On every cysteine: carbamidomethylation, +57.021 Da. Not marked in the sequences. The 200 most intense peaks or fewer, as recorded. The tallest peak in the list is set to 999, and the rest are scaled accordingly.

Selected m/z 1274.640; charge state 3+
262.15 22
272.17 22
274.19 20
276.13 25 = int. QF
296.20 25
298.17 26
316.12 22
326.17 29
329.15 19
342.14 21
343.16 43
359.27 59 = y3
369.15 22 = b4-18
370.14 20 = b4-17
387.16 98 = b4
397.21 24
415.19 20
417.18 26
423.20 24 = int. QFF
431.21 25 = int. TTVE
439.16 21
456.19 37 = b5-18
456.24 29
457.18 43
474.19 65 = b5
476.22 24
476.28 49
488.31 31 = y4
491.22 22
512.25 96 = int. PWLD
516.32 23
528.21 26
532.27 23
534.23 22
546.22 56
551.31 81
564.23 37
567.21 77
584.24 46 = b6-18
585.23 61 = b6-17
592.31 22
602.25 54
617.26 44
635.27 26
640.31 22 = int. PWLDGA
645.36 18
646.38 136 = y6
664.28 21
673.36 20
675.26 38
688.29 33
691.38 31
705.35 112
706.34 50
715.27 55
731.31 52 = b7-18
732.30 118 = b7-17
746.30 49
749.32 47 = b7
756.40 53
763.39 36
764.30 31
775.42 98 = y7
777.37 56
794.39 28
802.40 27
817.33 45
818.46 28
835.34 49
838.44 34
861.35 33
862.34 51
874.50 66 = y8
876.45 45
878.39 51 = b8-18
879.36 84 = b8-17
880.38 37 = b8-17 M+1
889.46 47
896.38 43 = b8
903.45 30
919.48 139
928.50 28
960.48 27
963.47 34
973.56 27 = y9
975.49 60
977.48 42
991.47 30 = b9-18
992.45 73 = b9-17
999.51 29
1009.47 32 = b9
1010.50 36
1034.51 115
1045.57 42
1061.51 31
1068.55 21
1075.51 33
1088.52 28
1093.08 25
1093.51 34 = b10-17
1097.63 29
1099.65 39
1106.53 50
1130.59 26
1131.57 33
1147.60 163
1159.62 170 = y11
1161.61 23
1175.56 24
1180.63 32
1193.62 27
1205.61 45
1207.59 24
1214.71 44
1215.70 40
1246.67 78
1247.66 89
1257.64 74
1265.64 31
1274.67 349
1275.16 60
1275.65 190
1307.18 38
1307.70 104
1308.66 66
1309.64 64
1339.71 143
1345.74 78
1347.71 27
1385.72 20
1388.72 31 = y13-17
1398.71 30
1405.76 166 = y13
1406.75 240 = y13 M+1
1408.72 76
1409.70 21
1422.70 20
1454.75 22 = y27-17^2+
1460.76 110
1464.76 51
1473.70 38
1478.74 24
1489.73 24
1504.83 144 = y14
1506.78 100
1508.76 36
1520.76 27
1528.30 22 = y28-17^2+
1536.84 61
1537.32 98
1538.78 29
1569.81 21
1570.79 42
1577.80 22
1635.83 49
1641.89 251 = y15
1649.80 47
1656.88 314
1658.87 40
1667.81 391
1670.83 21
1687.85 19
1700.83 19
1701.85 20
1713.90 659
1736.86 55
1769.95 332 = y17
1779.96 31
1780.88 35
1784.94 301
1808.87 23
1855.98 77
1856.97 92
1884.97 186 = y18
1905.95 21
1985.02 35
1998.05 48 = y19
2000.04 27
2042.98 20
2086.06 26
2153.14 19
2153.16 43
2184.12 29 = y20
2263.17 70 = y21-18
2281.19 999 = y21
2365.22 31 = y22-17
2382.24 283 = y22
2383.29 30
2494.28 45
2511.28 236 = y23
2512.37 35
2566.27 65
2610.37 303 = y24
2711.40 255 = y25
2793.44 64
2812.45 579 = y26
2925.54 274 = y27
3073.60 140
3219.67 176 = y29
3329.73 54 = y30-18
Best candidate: NTNGSQFFITTVETPWLDGAHVVFGEVVEGTELVK with an M+1 precursor 99%
Molecular formula: C174H262N42O55
Calculated monoisotopic mass: 3819.8996 Da
Backbone bonds with an ion: 25 of 34
Species: Streptomyces rimosus
Observed mass: 3820.898 Da (M+1 peak)

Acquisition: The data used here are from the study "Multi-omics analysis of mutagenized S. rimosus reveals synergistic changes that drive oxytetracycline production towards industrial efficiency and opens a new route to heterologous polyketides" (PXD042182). The origin of the sample is Streptomyces rimosus subsp. rimosus. Sample conditions: material: cells. Proteins were digested with trypsin. Spectra were acquired on Q Exactive HF. Fragments with a clear isotope pattern were recalculated as singly charged ions.